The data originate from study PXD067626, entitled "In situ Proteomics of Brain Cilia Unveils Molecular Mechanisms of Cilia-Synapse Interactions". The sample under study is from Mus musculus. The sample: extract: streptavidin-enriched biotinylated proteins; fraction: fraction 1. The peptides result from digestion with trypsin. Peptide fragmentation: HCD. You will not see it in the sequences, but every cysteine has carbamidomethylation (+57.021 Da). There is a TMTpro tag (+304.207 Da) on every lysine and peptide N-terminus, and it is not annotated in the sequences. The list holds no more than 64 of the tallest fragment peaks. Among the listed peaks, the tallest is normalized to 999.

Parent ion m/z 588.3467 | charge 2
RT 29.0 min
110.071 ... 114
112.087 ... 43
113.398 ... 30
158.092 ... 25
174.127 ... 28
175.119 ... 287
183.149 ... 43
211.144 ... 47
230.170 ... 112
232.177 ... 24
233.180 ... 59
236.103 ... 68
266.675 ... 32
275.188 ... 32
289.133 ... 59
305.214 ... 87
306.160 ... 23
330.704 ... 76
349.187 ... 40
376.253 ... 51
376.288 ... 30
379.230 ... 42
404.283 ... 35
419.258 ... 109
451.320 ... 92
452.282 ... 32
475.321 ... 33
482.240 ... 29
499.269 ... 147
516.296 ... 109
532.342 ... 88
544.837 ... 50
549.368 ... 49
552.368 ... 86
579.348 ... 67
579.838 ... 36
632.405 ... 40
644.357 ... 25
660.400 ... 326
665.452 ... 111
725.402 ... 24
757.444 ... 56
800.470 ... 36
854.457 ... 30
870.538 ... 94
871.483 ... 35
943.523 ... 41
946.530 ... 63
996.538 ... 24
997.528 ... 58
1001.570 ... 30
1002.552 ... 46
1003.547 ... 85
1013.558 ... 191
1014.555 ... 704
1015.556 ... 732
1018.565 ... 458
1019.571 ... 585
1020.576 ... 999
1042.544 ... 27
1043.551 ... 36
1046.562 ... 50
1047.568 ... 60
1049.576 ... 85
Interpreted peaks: {"y1 +R": 175.119, "y2 +M": 306.160, "y4 +PL": 516.296, "y5 +Q": 644.357, "b1 +N": 419.258, "b2 +L": 532.342, "b3 +Q": 660.400, "b5 +PL": 870.538, "b6 +M": 1001.570, "y1-NH3": 158.092, "y2-NH3": 289.133, "y4-NH3": 499.269, "a3": 632.405, "parent-H2O²⁺": 579.348, "parent-NH3²⁺": 579.838, "immonium R-NH3": 112.087, "whole tag": 305.214}
Candidate: NLQPLMR
Assignment confidence: confident, 99%
Mods: only the fixed ones | Formula: C45[13C]7H91N13[15N]2O13S | Precursor mass error: -2.4 ppm | Matched intensity: 22% | Backbone bonds with an ion: 5 of 6 | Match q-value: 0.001 | Protein match: E3 ubiquitin-protein ligase RBBP6 (Rbbp6, P97868) | Position in protein: 354-360 | Observed mass: 1174.679 Da | Order taken from the database: P4-L5